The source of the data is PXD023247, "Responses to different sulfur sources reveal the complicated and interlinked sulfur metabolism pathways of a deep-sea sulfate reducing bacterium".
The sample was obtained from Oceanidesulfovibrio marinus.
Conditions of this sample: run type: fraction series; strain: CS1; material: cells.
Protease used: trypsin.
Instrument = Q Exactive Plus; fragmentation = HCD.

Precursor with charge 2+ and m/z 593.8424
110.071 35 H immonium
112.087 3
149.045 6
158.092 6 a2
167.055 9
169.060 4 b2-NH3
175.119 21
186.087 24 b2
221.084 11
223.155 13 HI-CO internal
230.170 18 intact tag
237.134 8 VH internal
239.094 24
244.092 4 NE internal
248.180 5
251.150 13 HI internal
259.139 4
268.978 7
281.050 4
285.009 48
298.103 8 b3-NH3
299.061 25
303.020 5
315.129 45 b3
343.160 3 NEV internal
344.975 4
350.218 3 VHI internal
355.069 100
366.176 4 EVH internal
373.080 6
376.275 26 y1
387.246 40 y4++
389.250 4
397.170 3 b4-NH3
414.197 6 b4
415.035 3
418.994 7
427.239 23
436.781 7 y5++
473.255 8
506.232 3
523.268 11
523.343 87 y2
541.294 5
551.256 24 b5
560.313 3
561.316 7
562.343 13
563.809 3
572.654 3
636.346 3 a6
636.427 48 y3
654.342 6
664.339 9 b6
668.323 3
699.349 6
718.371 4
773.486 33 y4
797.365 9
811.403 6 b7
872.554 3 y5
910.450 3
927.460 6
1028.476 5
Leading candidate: ANEVHIFK[TMT6plex]
Chance of being right: 99%
Next best: none in contention
Modifications: a TMT 6/10/11-plex tag on K8 | Molecular formula: C52[13C]4H88N13[15N]O14 | Calculated mass: 1185.6709 Da | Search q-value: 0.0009 | Protein match: Adenylyl-sulfate reductase subunit alpha (DQK91_00230, A0A6P1ZPA3) | Residues: 216-223 | Taxon: Oceanidesulfovibrio marinus | Order not fixed by the main ion series: A1-N2